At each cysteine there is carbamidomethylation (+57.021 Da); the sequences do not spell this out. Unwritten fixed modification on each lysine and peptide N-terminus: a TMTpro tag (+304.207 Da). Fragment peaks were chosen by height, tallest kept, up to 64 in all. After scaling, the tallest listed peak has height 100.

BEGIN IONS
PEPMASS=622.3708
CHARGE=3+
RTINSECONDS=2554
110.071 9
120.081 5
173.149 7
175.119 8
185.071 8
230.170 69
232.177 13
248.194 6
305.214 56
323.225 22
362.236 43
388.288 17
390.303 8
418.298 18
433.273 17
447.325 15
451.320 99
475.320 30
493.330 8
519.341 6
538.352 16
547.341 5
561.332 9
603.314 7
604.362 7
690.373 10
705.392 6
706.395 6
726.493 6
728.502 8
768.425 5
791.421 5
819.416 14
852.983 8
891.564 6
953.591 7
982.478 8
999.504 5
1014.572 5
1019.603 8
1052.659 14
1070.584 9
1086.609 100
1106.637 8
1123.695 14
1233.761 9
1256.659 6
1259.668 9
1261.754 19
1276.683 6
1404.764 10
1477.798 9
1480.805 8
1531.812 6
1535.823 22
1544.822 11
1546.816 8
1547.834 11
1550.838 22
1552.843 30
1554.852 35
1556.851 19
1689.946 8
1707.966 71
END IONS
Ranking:
1. QQEEYKK, fairly confident, 90%
Modified residues: only the fixed ones | Chemical formula: C65[13C]21H140N14[15N]6O24 | Cleavages seen: 6 of 6 | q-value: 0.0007 | Protein: Ubiquitin-like modifier-activating enzyme 5 (Uba5, Q8VE47) | Position in protein: 309-315
What each peak is: whole tag = 305.21; b1 = 433.27; y1 = 451.32; b2 = 561.33; b3 = 690.37; a4 = 791.42; b4 = 819.42; b5 = 982.48

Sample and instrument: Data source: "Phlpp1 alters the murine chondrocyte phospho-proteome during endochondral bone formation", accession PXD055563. Source organism: Mus musculus. Digestion enzyme: trypsin. The experiment used Orbitrap Fusion Lumos as its mass spectrometer.